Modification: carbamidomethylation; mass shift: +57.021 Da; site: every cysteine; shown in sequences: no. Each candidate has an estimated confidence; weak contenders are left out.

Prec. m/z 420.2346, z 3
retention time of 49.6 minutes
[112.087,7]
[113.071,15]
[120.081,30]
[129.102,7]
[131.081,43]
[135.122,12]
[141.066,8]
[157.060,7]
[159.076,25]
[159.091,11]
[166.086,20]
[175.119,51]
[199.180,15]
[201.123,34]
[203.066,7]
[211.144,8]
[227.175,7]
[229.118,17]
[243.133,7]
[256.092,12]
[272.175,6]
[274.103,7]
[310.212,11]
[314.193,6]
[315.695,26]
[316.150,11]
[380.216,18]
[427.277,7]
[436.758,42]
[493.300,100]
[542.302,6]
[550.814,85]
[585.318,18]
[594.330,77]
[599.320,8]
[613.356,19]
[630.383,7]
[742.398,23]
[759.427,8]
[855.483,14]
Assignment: ASDLLEWIRR
Posterior probability: 99%
Mods: none | Molecular formula: C56H91N17O16 | Monoisotopic mass: 1257.6830 Da | Precursor error: -0.8 ppm | Bond coverage: 7 of 9 | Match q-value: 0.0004 | Precursor neutral mass: 1257.682 Da
Matched peaks:
112.09,immonium R-NH3
131.08,a2
141.07,b2-H2O
159.08,b2
159.09,immonium W
175.12,y1
199.18,int(LL-CO)
201.12,int(DL-CO)
203.07,int(SD)
227.18,int(LL)
229.12,int(DL)
243.13,int(LE)
256.09,b3-H2O
274.10,b3
314.19,y2-NH3
315.70,y4^2+
316.15,int(SDL)
380.22,y5^2+
427.28,y3-NH3
436.76,y6^2+
493.30,y7^2+
542.30,y8-NH3^2+
550.81,y8^2+
585.32,int(EWIR)
594.33,y9^2+
613.36,y4-NH3
630.38,y4
742.40,y5-NH3
759.43,y5
855.48,y6-NH3

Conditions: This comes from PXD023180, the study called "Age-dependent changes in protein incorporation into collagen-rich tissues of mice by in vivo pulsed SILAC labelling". organism=Mus musculus. Conditions of this sample: treatment: pulsed SILAC heavy lysine diet. Proteolysis was carried out with trypsin. The data were collected using HCD fragmentation.